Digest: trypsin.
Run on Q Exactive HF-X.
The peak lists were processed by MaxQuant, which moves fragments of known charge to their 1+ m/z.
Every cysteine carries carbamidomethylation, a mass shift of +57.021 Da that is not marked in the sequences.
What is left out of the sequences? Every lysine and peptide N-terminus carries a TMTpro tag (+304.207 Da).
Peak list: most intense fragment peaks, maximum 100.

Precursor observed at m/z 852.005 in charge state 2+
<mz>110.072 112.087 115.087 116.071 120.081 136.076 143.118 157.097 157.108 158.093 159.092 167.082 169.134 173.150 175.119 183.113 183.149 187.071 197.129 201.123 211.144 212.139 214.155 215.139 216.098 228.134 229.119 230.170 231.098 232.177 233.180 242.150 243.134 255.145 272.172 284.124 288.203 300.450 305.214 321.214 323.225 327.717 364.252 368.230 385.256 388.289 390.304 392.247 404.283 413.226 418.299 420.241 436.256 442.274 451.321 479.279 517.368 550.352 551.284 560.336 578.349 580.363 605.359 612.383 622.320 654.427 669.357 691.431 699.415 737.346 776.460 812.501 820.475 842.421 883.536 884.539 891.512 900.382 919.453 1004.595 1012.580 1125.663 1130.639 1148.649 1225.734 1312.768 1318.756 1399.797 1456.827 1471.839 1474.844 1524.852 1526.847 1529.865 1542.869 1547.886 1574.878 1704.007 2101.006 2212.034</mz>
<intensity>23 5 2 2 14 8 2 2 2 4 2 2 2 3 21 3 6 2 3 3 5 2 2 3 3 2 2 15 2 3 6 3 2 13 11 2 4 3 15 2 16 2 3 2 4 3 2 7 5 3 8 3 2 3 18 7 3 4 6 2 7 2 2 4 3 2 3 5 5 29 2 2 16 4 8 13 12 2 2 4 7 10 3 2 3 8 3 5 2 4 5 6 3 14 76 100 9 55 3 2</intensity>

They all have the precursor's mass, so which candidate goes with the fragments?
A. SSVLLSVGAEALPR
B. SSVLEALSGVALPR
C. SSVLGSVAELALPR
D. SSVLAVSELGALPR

B, namely SSVLEALSGVALPR.

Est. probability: 99%
Assigned peaks: 175.119 (y1) | 272.172 (y2) | 385.256 (y3) | 612.383 (y6) | 699.415 (y7) | 812.501 (y8) | 883.536 (y9) | 442.274 (y9(2+)) | 1012.580 (y10) | 1125.663 (y11) | 392.247 (b1) | 479.279 (b2) | 578.349 (b3) | 691.431 (b4) | 820.475 (b5) | 891.512 (b6) | 1004.595 (b7) | 1148.649 (b9) | 1318.756 (b11) | 157.108 (y1-18) | 158.093 (y1-17) | 255.145 (y2-17) | 368.230 (y3-17) | 560.336 (b3-18) | 1130.639 (b9-18) | 364.252 (a1) | 550.352 (a3) | 228.134 (int(GVA)) | 112.087 (imm R-17) | 305.214 (intact tag)